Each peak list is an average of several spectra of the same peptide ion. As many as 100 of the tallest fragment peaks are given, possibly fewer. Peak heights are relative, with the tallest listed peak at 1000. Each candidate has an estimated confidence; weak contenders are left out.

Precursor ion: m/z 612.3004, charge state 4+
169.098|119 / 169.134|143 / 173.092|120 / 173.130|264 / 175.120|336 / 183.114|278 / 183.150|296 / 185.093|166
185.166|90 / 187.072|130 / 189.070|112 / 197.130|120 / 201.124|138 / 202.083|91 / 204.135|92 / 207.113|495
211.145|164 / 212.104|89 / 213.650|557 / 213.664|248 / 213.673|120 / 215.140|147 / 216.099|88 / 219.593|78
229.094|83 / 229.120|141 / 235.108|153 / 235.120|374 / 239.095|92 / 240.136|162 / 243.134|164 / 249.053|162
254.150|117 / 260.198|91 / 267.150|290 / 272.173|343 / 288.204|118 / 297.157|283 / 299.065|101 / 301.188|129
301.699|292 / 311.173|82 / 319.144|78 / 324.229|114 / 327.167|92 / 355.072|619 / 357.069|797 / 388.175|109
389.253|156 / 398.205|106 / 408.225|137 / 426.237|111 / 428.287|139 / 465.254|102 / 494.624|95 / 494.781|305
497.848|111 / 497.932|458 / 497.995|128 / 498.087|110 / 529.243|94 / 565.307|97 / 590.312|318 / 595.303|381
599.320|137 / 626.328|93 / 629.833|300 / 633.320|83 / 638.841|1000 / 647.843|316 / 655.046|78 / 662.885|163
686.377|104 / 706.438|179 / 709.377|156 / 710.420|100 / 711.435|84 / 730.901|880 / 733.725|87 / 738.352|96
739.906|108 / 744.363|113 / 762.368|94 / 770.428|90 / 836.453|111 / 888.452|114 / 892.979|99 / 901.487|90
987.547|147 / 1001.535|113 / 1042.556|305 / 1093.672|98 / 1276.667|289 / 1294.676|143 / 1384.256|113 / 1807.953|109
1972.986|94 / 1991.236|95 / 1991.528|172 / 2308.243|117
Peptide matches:
#1 MGS[+79.9663]TGIGNGIAIPHGKLEEDTLR: low, 45%
#2 MGST[+79.9663]GIGNGIAIPHGKLEEDTLR: low, 45%
Localization is not certain.
Protein match: Nitrogen regulatory protein (ptsN, P69829)
Identified fragments for the leading candidate: 175.120 (y1), 288.204 (y2), 389.253 (y3), 633.320 (y5), 762.368 (y6), 599.320 (y10++), 1294.676 (y11), 647.843 (y11++), 739.906 (y13++), 189.070 (b2), 744.363 (y6-H2O), 1042.556 (y9-H2O), 590.312 (y10-H2O++), 1276.667 (y11-H2O), 638.841 (y11-H2O++), 730.901 (y13-H2O++), 901.487 (y17-H2O++), 529.243 (b6-H3PO4), 229.094 (internal-GNG)

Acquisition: The material is from Escherichia coli. Fragmentation was carried out by HCD.